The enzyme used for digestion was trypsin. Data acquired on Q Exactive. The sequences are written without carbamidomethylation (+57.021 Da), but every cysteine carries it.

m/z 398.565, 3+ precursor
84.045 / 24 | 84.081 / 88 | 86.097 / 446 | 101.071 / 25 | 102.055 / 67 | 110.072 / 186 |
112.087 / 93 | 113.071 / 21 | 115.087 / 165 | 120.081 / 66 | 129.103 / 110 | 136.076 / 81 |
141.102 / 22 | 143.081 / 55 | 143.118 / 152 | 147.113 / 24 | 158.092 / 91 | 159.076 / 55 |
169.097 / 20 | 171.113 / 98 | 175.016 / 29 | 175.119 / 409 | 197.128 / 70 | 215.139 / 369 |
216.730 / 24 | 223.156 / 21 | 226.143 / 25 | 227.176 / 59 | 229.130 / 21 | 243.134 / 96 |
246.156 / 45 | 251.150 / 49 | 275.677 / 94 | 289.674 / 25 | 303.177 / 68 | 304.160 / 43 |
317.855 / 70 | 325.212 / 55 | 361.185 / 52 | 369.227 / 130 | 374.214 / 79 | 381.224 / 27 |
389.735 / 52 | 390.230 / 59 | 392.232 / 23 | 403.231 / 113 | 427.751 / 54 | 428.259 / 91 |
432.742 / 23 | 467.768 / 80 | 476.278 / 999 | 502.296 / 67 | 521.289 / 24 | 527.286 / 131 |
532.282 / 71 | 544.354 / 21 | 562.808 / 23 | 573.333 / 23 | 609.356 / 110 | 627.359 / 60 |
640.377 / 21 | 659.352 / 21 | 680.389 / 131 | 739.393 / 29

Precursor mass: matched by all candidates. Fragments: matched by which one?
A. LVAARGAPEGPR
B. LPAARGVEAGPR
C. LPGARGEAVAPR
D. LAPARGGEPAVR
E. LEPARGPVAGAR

Answer: E
Tally of matched b and y ions: 1 for A, 1 for B, 1 for C, 1 for D and 9 for E.

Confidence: 99%
Assignments:
mz,ion
175.119,y1
246.156,y2
303.177,y3
374.214,y4
627.359,y7
392.232,y8++
427.751,y9++
476.278,y10++
317.855,y10+++
243.134,b2
158.092,y1-NH3
229.130,y2-NH3
467.768,y10-NH3++
532.282,y11-NH3++
304.160,b6-NH3++
215.139,a2
141.102,int PA-CO
143.118,int VA-CO
169.097,int PA
171.113,int VA
197.128,int PV
84.045,immonium E-H2O
86.097,immonium L/I
102.055,immonium E
112.087,immonium R-NH3